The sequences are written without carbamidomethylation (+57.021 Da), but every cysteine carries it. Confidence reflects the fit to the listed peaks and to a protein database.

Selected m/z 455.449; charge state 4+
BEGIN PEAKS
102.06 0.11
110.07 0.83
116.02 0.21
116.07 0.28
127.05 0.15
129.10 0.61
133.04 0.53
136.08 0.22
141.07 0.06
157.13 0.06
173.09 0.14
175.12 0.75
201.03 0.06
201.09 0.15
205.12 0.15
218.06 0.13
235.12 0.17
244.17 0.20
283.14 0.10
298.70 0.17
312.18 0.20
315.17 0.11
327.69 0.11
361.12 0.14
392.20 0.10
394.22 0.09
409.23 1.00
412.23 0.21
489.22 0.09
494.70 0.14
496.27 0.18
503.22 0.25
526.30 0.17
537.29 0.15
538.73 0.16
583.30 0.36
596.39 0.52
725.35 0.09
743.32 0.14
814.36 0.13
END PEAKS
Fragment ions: 175.12 (y1 +R), 312.18 (y2 +H), 409.23 (y3 +P), 205.12 (y3++), 496.27 (y4 +S), 583.30 (y5 +S), 743.32 (y6 +C), 814.36 (y7 +A), 218.06 (b2 +CG), 361.12 (b3 +E[Methyl]), 503.22 (b9++), 538.73 (b10++ +A), 392.20 (y3-NH3), 133.04 (a1), 173.09 (internal GE[Methyl]-CO), 201.09 (internal GE[Methyl]), 235.12 (internal PH), 102.06 (imm E), 110.07 (imm H)
Best match: CGE[Methyl]LGHHAEACSSPHR - 85%; or anything else - 15%
Formula: C72H111N27O25S2
Cleavages seen: 9 of 15
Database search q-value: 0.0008
Protein: Zinc knuckle domain-containing protein (NCU05800, V5ILT0)
Location: 12-27
Taxon: Neurospora crassa
Neutral mass: 1817.767 Da
Residues the ladder does not order: C1-G2, L4-E9

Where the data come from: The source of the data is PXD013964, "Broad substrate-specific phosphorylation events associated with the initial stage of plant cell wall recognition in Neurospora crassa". In terms of species, the sample is from Neurospora crassa. Sample details: strain: FGSC 2489; genotype: wild type; medium: Vogel's salts, pre-grown on 2% sucrose; treatment: cellobiose; dose: 0.5%; time: 2 minute. Protease for the digest: trypsin. What were the spectra measured on? Q Exactive.